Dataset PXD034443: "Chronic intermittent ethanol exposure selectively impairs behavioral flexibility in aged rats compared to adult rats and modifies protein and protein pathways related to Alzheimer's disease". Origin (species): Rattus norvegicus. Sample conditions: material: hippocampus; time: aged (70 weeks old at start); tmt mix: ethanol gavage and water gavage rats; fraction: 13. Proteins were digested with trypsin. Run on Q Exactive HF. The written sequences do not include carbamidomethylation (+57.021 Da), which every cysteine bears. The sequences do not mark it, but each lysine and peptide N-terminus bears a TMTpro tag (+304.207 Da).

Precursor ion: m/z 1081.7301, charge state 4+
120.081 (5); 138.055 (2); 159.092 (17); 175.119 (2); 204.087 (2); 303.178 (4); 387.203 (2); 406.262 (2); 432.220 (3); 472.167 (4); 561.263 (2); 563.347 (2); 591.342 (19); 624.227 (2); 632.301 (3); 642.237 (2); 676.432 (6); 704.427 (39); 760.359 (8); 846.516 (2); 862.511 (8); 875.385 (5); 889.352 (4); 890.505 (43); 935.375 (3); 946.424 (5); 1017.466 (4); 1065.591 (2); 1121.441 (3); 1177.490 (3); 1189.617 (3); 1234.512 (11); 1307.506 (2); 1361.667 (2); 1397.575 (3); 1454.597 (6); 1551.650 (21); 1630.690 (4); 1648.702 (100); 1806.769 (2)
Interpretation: TGQIWPSDGDSTFQGEADSSFGTPPGYGCAADQAEEQR
P(correct): 0.99
PTMs: only the fixed ones
Elemental formula: C177[13C]7H268N48[15N]2O69S
Precursor error: +0.4 ppm
Matched intensity: 93%
Species: Rattus norvegicus
Order taken from the database: G2-Q3, P6-D8, G9-D10, S11-F21, G22-T23
Assigned peaks:
120.081 (5) imm. F; 138.055 (2) unassigned; 159.092 (17) imm. W; 175.119 (2) y_1; 204.087 (2) unassigned; 303.178 (4) y_2; 387.203 (2) unassigned; 406.262 (2) b_1; 432.220 (3) y_3; 472.167 (4) internal-PSDGD; 561.263 (2) y_4; 563.347 (2) a_3; 591.342 (19) b_3; 624.227 (2) unassigned; 632.301 (3) y_5; 642.237 (2) unassigned; 676.432 (6) a_4; 704.427 (39) b_4; 760.359 (8) y_6; 846.516 (2) unassigned; 862.511 (8) a_5; 875.385 (5) y_7; 889.352 (4) unassigned; 890.505 (43) b_5; 935.375 (3) unassigned; 946.424 (5) y_8; 1017.466 (4) y_9; 1065.591 (2) unassigned; 1121.441 (3) unassigned; 1177.490 (3) y_10; 1189.617 (3) b_8; 1234.512 (11) y_11; 1307.506 (2) unassigned; 1361.667 (2) b_10; 1397.575 (3) y_12; 1454.597 (6) y_13; 1551.650 (21) y_14; 1630.690 (4) y_15-H2O; 1648.702 (100) y_15; 1806.769 (2) y_17